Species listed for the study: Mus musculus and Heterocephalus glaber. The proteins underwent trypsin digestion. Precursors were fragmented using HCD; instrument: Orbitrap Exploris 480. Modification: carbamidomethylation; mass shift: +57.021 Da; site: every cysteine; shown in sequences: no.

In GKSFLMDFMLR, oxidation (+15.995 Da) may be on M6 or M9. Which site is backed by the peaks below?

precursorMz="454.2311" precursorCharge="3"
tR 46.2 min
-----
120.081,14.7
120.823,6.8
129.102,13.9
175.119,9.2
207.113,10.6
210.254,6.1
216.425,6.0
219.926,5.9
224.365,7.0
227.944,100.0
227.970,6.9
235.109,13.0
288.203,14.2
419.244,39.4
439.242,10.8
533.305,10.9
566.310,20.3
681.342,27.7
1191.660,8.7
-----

Compatible with y3 at 419.244, y4 at 566.310 and y5 at 681.342: M6. Not compatible: M9. The residue carrying it is M6: GKSFLM[Oxidation]DFMLR.

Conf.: 0.99
Peaks accounted for: imm. F (120.081) | y1 (175.119) | internal SF-CO (207.113) | internal SF (235.109) | y2 (288.203) | y3 (419.244) | b5 (533.305) | y4 (566.310) | y5 (681.342)